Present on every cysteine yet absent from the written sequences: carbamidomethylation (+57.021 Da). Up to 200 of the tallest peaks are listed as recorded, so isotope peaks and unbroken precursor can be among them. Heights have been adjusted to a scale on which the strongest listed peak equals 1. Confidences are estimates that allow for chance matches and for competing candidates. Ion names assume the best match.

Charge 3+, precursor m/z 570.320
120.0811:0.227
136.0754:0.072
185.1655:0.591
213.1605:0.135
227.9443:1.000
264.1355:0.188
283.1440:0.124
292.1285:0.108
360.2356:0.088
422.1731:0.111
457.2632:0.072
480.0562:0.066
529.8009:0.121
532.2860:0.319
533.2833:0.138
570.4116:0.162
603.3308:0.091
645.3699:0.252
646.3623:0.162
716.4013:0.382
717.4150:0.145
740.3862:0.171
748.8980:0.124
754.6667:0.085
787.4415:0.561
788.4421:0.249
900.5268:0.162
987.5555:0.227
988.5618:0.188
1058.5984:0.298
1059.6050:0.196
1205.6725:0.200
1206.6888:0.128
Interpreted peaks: y3 +RGK = 360.24 | y5 +GD = 532.29 | y6 +I = 645.37 | y7 +A = 716.40 | y8 +A = 787.44 | y9 +I = 900.53 | y10 +S = 987.56 | y11 +A = 1058.60 | y11²⁺ = 529.80 | y12 +F = 1205.67 | y12²⁺ = 603.33 | y14²⁺ +QY = 748.90 | b2 +VI = 213.16 | y14-NH3²⁺ = 740.39 | a2 = 185.17 | internal QY-CO = 264.14 | internal QY = 292.13 | F immonium = 120.08 | Y immonium = 136.08 | y8 13C = 788.44 | y10 13C = 988.56 | y11 13C = 1059.61
Candidate peptides:
1. VIQYFASIAAIGDRGK (confidence 99%)
Mods: none | Elemental formula: C78H125N21O22 | Calculated monoisotopic mass: 1707.9308 Da | Backbone bonds with an ion: 10 of 15 | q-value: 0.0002

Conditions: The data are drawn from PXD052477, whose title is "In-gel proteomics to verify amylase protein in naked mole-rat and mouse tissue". The study's record names Mus musculus and Heterocephalus glaber. Conditions of this sample: extract: in-gel tryptic digest. enzyme=trypsin. Measured on Orbitrap Exploris 480 (HCD).